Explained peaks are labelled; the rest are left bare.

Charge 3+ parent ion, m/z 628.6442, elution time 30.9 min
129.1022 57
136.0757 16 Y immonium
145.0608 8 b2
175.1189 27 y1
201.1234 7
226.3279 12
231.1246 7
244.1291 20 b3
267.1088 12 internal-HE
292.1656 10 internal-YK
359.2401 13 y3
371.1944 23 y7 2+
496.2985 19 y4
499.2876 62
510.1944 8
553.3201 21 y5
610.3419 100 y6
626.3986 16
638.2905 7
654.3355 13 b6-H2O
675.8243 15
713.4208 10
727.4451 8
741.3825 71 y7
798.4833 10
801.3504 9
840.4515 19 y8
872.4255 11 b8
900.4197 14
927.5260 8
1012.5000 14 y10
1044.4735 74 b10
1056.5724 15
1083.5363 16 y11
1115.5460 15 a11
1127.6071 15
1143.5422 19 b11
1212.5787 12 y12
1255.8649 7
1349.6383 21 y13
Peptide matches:
* SGVYKHEAGDVMGGHAIR [near certain, 99%]
Molecular formula: C80H126N26O25S
Precursor error: -0.0 ppm
Bonds covered: 13 of 17
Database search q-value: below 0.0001
Neutral mass: 1882.911 Da
Order taken from the database: S1-G2, Y4-K5, G9-D10, A16-I17
Further peaks fit a co-eluting peptide: KAEEATPVAALR, 2+, precursor 628.35. Ions: y6 626.3986, y7 727.4451, y8 798.4833, y9 927.5260, y10 1056.5724, y11 1127.6071

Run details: Sample from Rattus norvegicus. Experimental condition: strain: Brown Norway; material: visual cortex. Proteolysis: trypsin. MS instrument: Orbitrap Exploris 480.